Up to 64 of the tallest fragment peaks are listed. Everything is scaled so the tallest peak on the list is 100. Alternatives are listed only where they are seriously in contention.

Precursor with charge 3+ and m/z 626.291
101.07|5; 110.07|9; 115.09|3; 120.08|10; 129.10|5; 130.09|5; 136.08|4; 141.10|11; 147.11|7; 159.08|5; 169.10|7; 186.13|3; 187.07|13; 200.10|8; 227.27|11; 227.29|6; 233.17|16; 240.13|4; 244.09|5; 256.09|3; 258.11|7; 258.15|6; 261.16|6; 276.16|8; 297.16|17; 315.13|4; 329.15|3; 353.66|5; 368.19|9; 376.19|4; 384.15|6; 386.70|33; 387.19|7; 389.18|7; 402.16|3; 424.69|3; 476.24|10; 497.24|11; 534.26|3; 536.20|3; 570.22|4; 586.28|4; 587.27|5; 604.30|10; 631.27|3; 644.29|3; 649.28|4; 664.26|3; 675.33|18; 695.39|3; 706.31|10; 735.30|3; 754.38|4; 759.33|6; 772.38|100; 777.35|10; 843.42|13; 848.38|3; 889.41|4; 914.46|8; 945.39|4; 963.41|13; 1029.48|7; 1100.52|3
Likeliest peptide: IFDSADGAADAAPAQAEEK, 0.99
Modifications: none
Formula: C79H121N21O32
Share of listed intensity explained: 84%
Cleavages seen: 15 of 18
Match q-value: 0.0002
Measured neutral mass: 1875.851 Da
Peptide ends: one end was not made by the enzyme
Matched peaks:
  147.11 y1
  276.16 y2
  476.24 y4
  604.30 y5
  675.33 y6
  772.38 y7
  386.70 y7^2+
  843.42 y8
  914.46 y9
  1029.48 y10
  1100.52 y11
  586.28 y12^2+
  261.16 b2
  376.19 b3
  534.26 b5
  649.28 b6
  706.31 b7
  777.35 b8
  848.38 b9
  963.41 b10
  129.10 y1-H2O
  130.09 y1-NH3
  258.15 y2-H2O
  387.19 y3-H2O
  587.27 y5-NH3
  754.38 y7-H2O
  631.27 b6-H2O
  759.33 b8-H2O
  945.39 b10-H2O
  233.17 a2
  141.10 int. AP-CO
  159.08 int. SA
  169.10 int. AP
  187.07 int. AD
  200.10 int. AQ
  240.13 int. AAP
  244.09 int. ADG
  258.11 int. AAD
  297.16 int. PAQ
  315.13 int. ADGA
  329.15 int. QAE
  368.19 int. APAQ
  497.24 int. PAQAE
  101.07 immonium Q
  120.08 immonium F

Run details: Enzyme: trypsin. Fragmentation by HCD.